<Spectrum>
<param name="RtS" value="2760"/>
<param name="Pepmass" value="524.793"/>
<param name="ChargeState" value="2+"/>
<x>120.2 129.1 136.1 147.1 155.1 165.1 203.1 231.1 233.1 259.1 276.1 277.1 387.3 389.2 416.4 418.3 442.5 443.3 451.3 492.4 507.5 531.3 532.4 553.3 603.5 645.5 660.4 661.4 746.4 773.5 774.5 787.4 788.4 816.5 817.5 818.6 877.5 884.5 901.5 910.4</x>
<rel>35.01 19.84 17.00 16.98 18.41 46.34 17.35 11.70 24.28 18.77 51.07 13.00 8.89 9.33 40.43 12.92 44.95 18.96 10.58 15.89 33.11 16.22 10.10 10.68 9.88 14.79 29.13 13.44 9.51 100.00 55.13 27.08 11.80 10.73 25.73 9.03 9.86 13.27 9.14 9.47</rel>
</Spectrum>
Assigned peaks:
147.1: y1 +K
773.5: y7
129.1: y1-H2O
884.5: b8-H2O
276.1: y2 or b2
645.5: y5 or b6
120.2: immonium F
774.5: y7 isotope
Matches:
- KFAGQIQEK | 95%
Mods: none | Matched intensity: 35% | From protein: Protein FAM83A (Fam83a, Q8K2P2) | Taxon: Mus musculus | Measured neutral mass: 1047.571 Da | Order not fixed by the main ion series: K1-F2, A3-E8

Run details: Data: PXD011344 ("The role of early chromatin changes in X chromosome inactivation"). This sample is of Mus musculus origin. Sample conditions: strain: TX1072 female embryonic stem cell line or derived clone; material: embryonic stem cell nuclear extract; extract: anti-FLAG immunoprecipitation, on-bead digest. Cleavage enzyme: trypsin. Note that the data were acquired on Orbitrap Fusion with HCD fragmentation. Expect fragment mass errors of up to 0.5 m/z.